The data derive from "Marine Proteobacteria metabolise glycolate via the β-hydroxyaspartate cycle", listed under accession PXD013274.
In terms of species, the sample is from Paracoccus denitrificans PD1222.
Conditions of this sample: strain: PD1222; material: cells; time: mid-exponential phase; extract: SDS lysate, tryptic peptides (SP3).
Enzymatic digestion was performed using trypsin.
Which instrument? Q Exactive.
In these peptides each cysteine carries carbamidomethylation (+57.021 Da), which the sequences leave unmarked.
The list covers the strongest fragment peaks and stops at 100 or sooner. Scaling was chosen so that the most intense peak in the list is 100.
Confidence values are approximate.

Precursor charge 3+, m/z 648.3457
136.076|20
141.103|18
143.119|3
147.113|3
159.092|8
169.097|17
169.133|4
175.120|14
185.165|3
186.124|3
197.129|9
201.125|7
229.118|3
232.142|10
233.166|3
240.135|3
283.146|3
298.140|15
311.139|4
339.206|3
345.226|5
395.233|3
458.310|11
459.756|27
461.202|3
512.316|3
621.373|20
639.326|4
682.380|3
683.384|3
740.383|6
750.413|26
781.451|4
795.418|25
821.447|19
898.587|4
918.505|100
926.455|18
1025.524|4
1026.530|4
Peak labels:
mz,ion
136.076,Imm-Y
141.103,int(PA-CO)
159.092,Imm-W
169.097,int(PA)
169.133,int(VP-CO)
175.120,y1
197.129,int(VP)
232.142,y2
240.135,int(PAA)
298.140,int(PAE)
339.206,int(PAAV)
345.226,y3
458.310,y4
459.756,y8 2+
461.202,int(PAEY)
621.373,y5
639.326,b7
750.413,y6
795.418,b9
821.447,y7
918.505,y8
926.455,b10
1025.524,b11
1026.530,b11 M+1
Assignment: WPAAVGGVGMVPAEYLIGR (prob. 99%)
Calculated monoisotopic mass: 1942.0135 Da
Share of listed intensity explained: 87%
Backbone bonds with an ion: 11 of 18
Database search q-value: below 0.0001
Source protein: Signal peptidase I (Pden_0420, A1AZ40)
Residues: 216-234
Species: Paracoccus denitrificans
Residues whose order the peaks leave open: W1-G7, V8-G9